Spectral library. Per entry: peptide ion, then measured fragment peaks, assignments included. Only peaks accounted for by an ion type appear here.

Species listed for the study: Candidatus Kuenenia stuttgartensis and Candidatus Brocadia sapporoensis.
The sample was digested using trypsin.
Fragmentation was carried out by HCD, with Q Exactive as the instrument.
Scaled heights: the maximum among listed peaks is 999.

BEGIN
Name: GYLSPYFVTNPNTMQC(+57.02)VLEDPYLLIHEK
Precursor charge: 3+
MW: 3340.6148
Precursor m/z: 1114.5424
1) 120.081,124 [F immonium]
2) 133.043,80 [C(cam) immonium]
3) 136.075,804 [Y immonium]
4) 157.097,73 [int(SP-CO)]
5) 173.128,75 [int(LS-CO)]
6) 185.091,96 [int(SP)]
7) 193.097,999 [a2+]
8) 201.123,415 [int(LS)]
9) 212.102,206 [int(NP)]
10) 216.097,71 [int(TN)]
11) 221.091,884 [b2+]
12) 232.111,125 [int(MQ-CO)]
13) 233.128,529 [int(PY-CO)]
14) 251.149,101 [int(IH)]
15) 258.144,118 [y2-H2O+]
16) 260.105,135 [int(MQ)]
17) 261.122,698 [int(PY)]
18) 267.108,311 [int(HE)]
19) 276.154,148 [y2+]
20) 289.095,73 [int(QC(+57.02))]
21) 295.139,128 [int(TNP-H2O)]
22) 311.138,95 [int(YF)]
23) 313.149,235 [int(TNP)]
24) 330.144,79 [int(SPY-H2O)]
25) 334.175,463 [b3+]
26) 348.154,144 [int(SPY)]
27) 374.206,174 [int(PYL)]
28) 395.202,78 [y3-H2O+]
29) 403.196,91 [b4-H2O+]
30) 408.191,505 [int(PYF)]
31) 413.213,856 [y3+]
32) 421.207,258 [b4+]
33) 487.290,140 [int(PYLL)]
34) 495.222,125 [int(SPYF)]
35) 507.259,193 [int(PYFV)]
36) 526.297,398 [y4+]
37) 572.248,166 [int(PNTMQ)]
38) 600.374,79 [int(PYLLI)]
39) 608.306,102 [int(PYFVT)]
40) 639.381,273 [y5+]
41) 722.349,138 [int(PYFVTN)]
42) 737.432,100 [int(PYLLIH)]
43) 752.464,172 [y6+]
44) 915.526,87 [y7+]
45) 1012.580,999 [y8+]
46) 1127.606,224 [y9+]
47) 1256.649,186 [y10+]
48) 1369.734,250 [y11+]
49) 1370.737,253 [y11+ 13C]
50) 1468.802,89 [y12+]
51) 1469.804,108 [y12+ 13C]
52) 1628.833,117 [y13+]
53) 1629.834,132 [y13+ 13C]
END
How sure: 0.99

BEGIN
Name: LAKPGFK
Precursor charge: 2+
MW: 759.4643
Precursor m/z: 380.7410
1) 70.066,252 [P immonium]
2) 84.082,488 [K-NH3 immonium]
3) 86.097,999 [L/I immonium]
4) 120.082,102 [F immonium]
5) 129.103,721 [y1-H2O+]
6) 130.087,158 [y1-NH3+]
7) 147.113,209 [y1+]
8) 157.134,167 [a2+]
9) 185.129,53 [b2+]
10) 294.182,43 [y2+]
11) 302.153,64 [int(PGF)]
12) 351.204,44 [y3+]
13) 430.248,44 [y4-H2O+]
14) 448.257,364 [y4+]
15) 576.350,53 [y5+]
16) 647.391,49 [y6+]
END
How sure: 0.99

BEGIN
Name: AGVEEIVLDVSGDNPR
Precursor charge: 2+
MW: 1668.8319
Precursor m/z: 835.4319
1) 175.120,747 [y1+]
2) 200.140,251 [a3+]
3) 228.136,353 [b3+]
4) 255.147,304 [y2-NH3+]
5) 272.173,786 [y2+]
6) 302.137,267 [int(DVS)]
7) 357.180,211 [b4+]
8) 372.180,206 [int(EEI)]
9) 386.216,614 [y3+]
10) 486.221,350 [b5+]
11) 536.276,472 [y10++]
12) 558.267,209 [y5+]
13) 571.310,159 [a6+]
14) 599.306,189 [b6+]
15) 645.296,371 [y6+]
16) 744.367,865 [y7+]
17) 859.393,844 [y8+]
18) 972.480,999 [y9+]
19) 1071.548,981 [y10+]
20) 1184.628,347 [y11+]
21) 1313.674,173 [y12+]
END
How sure: 0.90

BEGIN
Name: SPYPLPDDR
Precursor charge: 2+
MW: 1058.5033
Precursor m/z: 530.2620
1) 86.097,57 [L/I immonium]
2) 136.076,999 [Y immonium]
3) 157.098,505 [a2+]
4) 175.120,316 [y1+]
5) 183.150,174 [int(PL-CO)]
6) 185.093,519 [b2+]
7) 211.145,112 [int(PL)]
8) 213.088,18 [int(PD)]
9) 233.129,166 [int(PY-CO)]
10) 251.617,28 [y4++]
11) 261.124,99 [int(PY)]
12) 273.121,22 [y2-NH3+]
13) 290.147,478 [y2+]
14) 328.115,25 [int(PDD)]
15) 330.146,63 [b3-H2O+]
16) 348.157,76 [b3+]
17) 356.686,48 [y6++]
18) 388.147,12 [y3-NH3+]
19) 405.174,13 [y3+]
20) 423.226,14 [int(PLPD)]
21) 438.218,18 [y7++]
22) 445.211,16 [b4+]
23) 485.201,86 [y4-NH3+]
24) 502.227,332 [y4+]
25) 615.312,77 [y5+]
26) 694.355,14 [y6-H2O+]
27) 695.340,24 [y6-NH3+]
28) 712.365,692 [y6+]
29) 875.429,127 [y7+]
END
How sure: 0.99

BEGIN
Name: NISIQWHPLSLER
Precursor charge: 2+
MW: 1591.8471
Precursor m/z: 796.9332
1) 110.072,118 [H immonium]
2) 159.092,24 [W immonium]
3) 173.130,94 [int(IS-CO)]
4) 175.120,194 [y1+]
5) 183.114,96 [int(IS-H2O)]
6) 200.140,694 [a2+]
7) 201.124,111 [int(IS)]
8) 211.109,55 [b2-NH3+]
9) 228.135,550 [b2+]
10) 235.121,36 [int(HP)]
11) 242.151,49 [int(IQ)]
12) 243.134,23 [int(LE)]
13) 296.152,36 [int(WH-CO)]
14) 297.157,394 [b3-H2O+]
15) 304.163,39 [y2+]
16) 315.170,147 [b3+]
17) 324.147,44 [int(WH)]
18) 329.184,126 [int(SIQ)]
19) 410.241,130 [b4-H2O+]
20) 417.246,45 [y3+]
21) 426.243,34 [y7++]
22) 452.205,34 [int(QWH)]
23) 504.279,84 [y4+]
24) 519.284,24 [y8++]
25) 539.291,21 [b5-NH3+]
26) 540.306,25 [int(PLSLE)]
27) 556.316,38 [b5+]
28) 574.313,35 [y9-H2O++]
29) 574.804,45 [y9-NH3++]
30) 583.317,22 [y9++]
31) 617.363,53 [y5+]
32) 683.374,43 [y11++]
33) 696.409,21 [y6-H2O+]
34) 697.393,74 [y6-NH3+]
35) 714.417,999 [y6+]
36) 725.366,23 [b6-NH3+]
37) 742.396,31 [b6+]
38) 833.466,38 [y7-H2O+]
39) 834.454,38 [y7-NH3+]
40) 851.477,456 [y7+]
41) 879.448,22 [b7+]
42) 1020.529,29 [y8-NH3+]
43) 1037.556,369 [y8+]
44) 1147.606,37 [y9-H2O+]
45) 1148.595,80 [y9-NH3+]
46) 1165.617,288 [y9+]
47) 1278.698,79 [y10+]
48) 1348.709,40 [y11-NH3+]
49) 1365.734,236 [y11+]
END
How sure: 0.99

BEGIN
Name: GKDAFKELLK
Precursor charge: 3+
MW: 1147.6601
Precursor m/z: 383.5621
1) 84.045,32 [E-H2O immonium]
2) 84.082,727 [K-NH3 immonium]
3) 86.097,290 [L/I immonium]
4) 101.108,24 [K immonium]
5) 102.056,27 [E immonium]
6) 120.081,220 [F immonium]
7) 129.103,999 [y1-H2O+]
8) 130.087,247 [y1-NH3+]
9) 147.113,225 [y1+]
10) 169.098,32 [b2-NH3+]
11) 186.124,67 [b2+]
12) 242.187,11 [y2-H2O+]
13) 260.198,79 [y2+]
14) 283.141,38 [b3-H2O+]
15) 301.152,33 [b3+]
16) 334.140,14 [int(DAF)]
17) 371.231,19 [int(KEL)]
18) 372.190,36 [b4+]
19) 373.281,39 [y3+]
20) 379.696,10 [b7-H2O++]
21) 388.701,12 [b7++]
22) 389.248,25 [y6++]
23) 405.214,10 [int(FKE)]
24) 424.765,16 [y7++]
25) 462.235,14 [int(KDAF)]
26) 482.280,32 [y8++]
27) 484.316,34 [y4-H2O+]
28) 491.259,11 [a5+]
29) 502.326,74 [y4+]
30) 519.255,19 [b5+]
31) 630.420,33 [y5+]
32) 777.483,15 [y6+]
33) 889.472,12 [b8+]
END
How sure: 0.99